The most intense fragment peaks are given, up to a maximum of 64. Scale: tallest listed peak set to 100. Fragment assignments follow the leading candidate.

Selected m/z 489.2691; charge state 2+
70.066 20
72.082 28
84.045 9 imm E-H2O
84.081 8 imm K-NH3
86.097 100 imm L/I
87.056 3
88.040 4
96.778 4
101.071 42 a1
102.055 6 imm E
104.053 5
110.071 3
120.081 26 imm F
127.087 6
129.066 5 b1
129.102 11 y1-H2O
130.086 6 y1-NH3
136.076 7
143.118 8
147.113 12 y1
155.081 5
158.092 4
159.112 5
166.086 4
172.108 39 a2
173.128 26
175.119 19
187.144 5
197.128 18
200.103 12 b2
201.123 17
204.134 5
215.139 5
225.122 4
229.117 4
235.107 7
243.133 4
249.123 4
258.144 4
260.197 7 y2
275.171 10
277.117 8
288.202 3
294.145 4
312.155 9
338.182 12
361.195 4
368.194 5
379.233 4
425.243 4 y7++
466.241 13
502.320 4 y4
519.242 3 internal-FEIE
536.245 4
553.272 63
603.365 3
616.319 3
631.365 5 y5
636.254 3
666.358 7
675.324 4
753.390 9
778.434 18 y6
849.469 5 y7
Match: (+57.02)-AAFEIELK 0.70; or something unlisted 0.30

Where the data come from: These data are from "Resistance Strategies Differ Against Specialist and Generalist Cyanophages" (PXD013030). Recorded for this sample: organism: Synechococcus; treatment: cyanophage infection. Proteins were digested with trypsin. Fragmentation: HCD; instrument: Q Exactive.